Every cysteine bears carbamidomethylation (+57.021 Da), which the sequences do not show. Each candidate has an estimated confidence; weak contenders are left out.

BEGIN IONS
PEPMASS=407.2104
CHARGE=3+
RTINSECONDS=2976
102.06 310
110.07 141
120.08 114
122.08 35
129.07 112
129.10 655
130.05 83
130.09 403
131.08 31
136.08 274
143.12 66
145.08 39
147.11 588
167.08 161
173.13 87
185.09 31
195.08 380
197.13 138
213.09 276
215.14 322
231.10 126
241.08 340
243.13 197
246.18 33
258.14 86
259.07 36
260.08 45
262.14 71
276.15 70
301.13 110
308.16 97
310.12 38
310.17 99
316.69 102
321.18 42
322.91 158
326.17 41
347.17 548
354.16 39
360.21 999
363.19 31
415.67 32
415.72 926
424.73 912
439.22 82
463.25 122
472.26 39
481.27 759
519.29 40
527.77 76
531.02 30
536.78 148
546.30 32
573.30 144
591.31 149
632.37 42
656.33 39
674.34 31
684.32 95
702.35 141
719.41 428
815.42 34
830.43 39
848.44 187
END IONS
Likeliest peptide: EELESLRSEK
Conf.: 99%
Other contenders: nothing close
PTMs: none | Formula: C50H86N14O21 | Calculated monoisotopic mass: 1218.6092 Da | Precursor mass error: +0.1 ppm | From protein: GRIP and coiled-coil domain-containing protein 2 (GCC2, Q8IWJ2) | Location: 993-1002 | Neutral mass: 1218.609 Da
Peak assignments: y1 at 147.11; y2 at 276.15; y3 at 363.19; y4 at 519.29; y5 at 632.37; y5 2+ at 316.69; y6 at 719.41; y6 2+ at 360.21; y7 at 848.44; y7 2+ at 424.73; y8 2+ at 481.27; y8 3+ at 321.18; y1-H2O at 129.10; y1-NH3 at 130.09; y2-H2O at 258.14; y7-H2O at 830.43; y7-H2O 2+ at 415.72; y8-H2O 2+ at 472.26; y9-H2O 2+ at 536.78; b2-H2O at 241.08; b3-H2O at 354.16; a1 at 102.06; a2 at 231.10; internal-EL-CO at 215.14; internal-EL at 243.13

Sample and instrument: The sample was sourced from Homo sapiens. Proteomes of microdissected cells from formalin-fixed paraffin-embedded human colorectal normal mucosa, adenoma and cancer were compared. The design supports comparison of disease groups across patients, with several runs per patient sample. Recorded for this sample: material: colorectal tissue, microdissected cells (FFPE); clinical group: adenoma. Digestion was done with trypsin. Fragmentation was carried out by HCD.